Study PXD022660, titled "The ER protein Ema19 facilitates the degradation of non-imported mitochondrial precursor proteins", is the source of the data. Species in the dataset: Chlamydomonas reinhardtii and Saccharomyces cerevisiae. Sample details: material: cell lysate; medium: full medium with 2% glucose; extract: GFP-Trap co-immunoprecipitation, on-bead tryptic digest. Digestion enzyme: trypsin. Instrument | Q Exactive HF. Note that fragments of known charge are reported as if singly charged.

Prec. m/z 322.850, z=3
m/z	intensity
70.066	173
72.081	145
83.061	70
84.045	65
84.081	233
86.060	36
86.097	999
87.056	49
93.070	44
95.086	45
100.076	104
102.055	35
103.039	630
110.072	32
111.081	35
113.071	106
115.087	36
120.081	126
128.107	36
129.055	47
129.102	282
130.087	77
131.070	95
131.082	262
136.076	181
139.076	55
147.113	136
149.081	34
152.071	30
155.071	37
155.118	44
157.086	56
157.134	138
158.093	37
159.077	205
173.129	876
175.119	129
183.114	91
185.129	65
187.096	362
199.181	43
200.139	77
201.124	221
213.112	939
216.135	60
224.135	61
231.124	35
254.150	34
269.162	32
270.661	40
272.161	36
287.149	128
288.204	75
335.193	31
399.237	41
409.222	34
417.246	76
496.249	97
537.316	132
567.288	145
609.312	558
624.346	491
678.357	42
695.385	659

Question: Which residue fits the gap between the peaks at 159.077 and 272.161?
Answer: The gap amounts to 113.084; the matching residue is leucine or isoleucine (L/I) at residue mass 113.084.

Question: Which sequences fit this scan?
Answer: ASIASSFRK (confident)

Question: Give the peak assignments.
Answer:
84.081	immonium K-17
86.097	immonium L/I
120.081	immonium F
129.102	y1-18
130.087	y1-17
131.082	a2
147.113	y1
159.077	b2
254.150	b3-18
269.162	y4(2+)
272.161	b3
537.316	y4
624.346	y5
678.357	y6-17
695.385	y6

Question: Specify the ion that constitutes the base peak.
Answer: Ion immonium L/I is the peak at m/z 86.097: the immonium ion of leucine or isoleucine.

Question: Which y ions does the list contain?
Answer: y1, y4, y5 and y6.